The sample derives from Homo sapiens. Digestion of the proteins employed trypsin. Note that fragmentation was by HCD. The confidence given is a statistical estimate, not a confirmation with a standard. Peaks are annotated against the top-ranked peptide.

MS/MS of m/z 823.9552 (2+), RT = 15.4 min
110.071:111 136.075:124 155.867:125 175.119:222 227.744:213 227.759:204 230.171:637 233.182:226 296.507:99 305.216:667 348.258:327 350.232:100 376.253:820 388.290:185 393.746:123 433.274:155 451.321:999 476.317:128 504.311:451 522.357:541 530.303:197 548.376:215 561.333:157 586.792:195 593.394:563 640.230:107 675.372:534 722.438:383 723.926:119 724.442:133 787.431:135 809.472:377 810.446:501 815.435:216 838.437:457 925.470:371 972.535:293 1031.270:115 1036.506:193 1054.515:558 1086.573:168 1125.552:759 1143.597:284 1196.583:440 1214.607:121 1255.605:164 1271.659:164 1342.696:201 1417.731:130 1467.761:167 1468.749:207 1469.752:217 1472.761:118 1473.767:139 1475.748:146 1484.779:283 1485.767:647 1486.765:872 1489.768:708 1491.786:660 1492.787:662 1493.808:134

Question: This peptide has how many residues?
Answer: Peptide length = 10 residues.

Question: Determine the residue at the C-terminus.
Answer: K = lysine.

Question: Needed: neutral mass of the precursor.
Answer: M = (m/z − 1.00728) × 2 = 1645.896 Da.

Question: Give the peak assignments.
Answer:
451.32 → y1
376.25 → b1
1125.55 → b8
305.22 → tag ion
593.39 → y3
1054.52 → b7
522.36 → y2
675.37 → b4
810.45 → a5
838.44 → b5
504.31 → b2
1196.58 → b9
722.44 → y4
809.47 → y5
925.47 → b6
348.26 → a1
972.54 → y6
1143.60 → y8
815.44 → prec-NH3^2+
1036.51 → b7-H2O
1086.57 → y7
1271.66 → y9
561.33 → b3
476.32 → a2
136.08 → imm. Y

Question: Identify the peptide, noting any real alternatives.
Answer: [TMTpro]-AQGNYSEAAK[TMTpro]
ID confidence: 0.99
Runners-up: none in contention

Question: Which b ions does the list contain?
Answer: b1, b2, b3, b4, b5, b6, b7, b8 and b9.

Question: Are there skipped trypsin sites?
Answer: No missed cleavages.

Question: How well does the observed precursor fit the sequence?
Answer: With a calculated m/z of 823.9533, the error comes to +2.3 ppm.